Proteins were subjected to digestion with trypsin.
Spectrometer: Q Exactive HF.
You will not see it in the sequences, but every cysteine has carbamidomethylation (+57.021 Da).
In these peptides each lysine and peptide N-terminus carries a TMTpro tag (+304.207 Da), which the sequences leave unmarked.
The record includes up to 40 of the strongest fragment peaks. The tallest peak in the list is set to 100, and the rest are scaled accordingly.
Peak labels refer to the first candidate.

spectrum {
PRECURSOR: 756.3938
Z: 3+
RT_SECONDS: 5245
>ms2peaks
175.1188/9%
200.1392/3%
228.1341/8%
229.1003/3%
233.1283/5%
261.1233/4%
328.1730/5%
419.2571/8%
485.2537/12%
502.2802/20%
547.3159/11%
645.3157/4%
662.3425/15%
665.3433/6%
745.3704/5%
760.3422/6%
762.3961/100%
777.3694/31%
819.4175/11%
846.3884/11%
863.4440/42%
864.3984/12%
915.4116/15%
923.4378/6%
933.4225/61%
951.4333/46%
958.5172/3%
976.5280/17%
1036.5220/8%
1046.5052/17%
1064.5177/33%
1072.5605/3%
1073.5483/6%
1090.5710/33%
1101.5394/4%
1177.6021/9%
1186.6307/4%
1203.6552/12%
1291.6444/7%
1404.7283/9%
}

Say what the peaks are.
762.3961 = y6, 933.4225 = b6-H2O, 951.4333 = b6, 863.4440 = y7, 1090.5710 = y9, 1064.5177 = b7, 777.3694 = b4, 502.2802 = y4, 1046.5052 = b7-H2O, 976.5280 = y8, 662.3425 = b3, 485.2537 = y4-NH3, 1203.6552 = y10, 864.3984 = b5, 547.3159 = b2, 846.3884 = b5-H2O, 1177.6021 = b8, 175.1188 = y1, 1404.7283 = b10, 228.1341 = internal LN, 419.2571 = b1, 1036.5220 = a7, 1291.6444 = b9, 665.3433 = y5, 760.3422 = b4-NH3, 923.4378 = a6, 1073.5483 = y9-NH3, 233.1283 = internal PY-CO, 745.3704 = y6-NH3, 645.3157 = b3-NH3, 261.1233 = internal PY, 1186.6307 = y10-NH3, 229.1003 = internal PM, 200.1392 = internal LN-CO, 1072.5605 = y9-H2O, 958.5172 = y8-H2O

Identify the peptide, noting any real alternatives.
NQDDSSLLNLTPYPMVR (confident, 99%)

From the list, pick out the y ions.
y1, y4, y5, y6, y7, y8, y9 and y10.

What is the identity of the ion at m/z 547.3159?
mz=547.3159; ion=b2; description=the first 2 residues (NQ), charge 1+

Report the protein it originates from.
Regulator of G-protein signaling 7-binding protein (Rgs7bp, Q5FVH8), residues 226 to 242.